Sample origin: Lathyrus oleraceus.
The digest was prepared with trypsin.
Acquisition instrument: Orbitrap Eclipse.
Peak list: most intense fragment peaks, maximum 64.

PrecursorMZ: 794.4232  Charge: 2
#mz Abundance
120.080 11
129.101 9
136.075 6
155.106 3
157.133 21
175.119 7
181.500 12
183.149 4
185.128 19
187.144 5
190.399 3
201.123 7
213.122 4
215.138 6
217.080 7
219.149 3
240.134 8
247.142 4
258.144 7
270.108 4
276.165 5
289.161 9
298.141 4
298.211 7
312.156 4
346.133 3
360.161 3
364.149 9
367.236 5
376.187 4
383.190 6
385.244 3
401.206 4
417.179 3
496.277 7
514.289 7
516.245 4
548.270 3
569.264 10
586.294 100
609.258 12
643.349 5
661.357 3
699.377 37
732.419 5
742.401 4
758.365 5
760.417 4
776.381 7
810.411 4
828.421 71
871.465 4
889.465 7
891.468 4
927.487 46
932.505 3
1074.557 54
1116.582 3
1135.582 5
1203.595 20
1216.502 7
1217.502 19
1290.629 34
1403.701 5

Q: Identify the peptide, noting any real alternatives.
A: ALLSEFVEIPAENR (secure, 99%)

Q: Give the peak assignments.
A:
m/z 175.12: y1
m/z 289.16: y2
m/z 586.29: y5
m/z 699.38: y6
m/z 828.42: y7
m/z 927.49: y8
m/z 1074.56: y9
m/z 1203.60: y10
m/z 1290.63: y11
m/z 1403.70: y12
m/z 185.13: b2
m/z 298.21: b3
m/z 385.24: b4
m/z 514.29: b5
m/z 661.36: b6
m/z 760.42: b7
m/z 889.47: b8
m/z 569.26: y5-NH3
m/z 810.41: y7-H2O
m/z 367.24: b4-H2O
m/z 496.28: b5-H2O
m/z 643.35: b6-H2O
m/z 157.13: a2
m/z 201.12: internal LS
m/z 217.08: internal SE
m/z 219.15: internal FV-CO
m/z 247.14: internal FV
m/z 298.14: internal PAE
m/z 364.15: internal SEF
m/z 376.19: internal EFV
m/z 120.08: imm(F)

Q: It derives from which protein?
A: ATP-dependent zinc metalloprotease FTSH 2 (KIW84_072256, A0A9D4ZU44, Pisum sativum), residues 671 to 684.

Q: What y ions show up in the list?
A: y1, y2, y5, y6, y7, y8, y9, y10, y11 and y12.

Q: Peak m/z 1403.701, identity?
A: The signal at m/z 1403.701 corresponds to y12, namely the last 12 residues (LSEFVEIPAENR), charge 1+.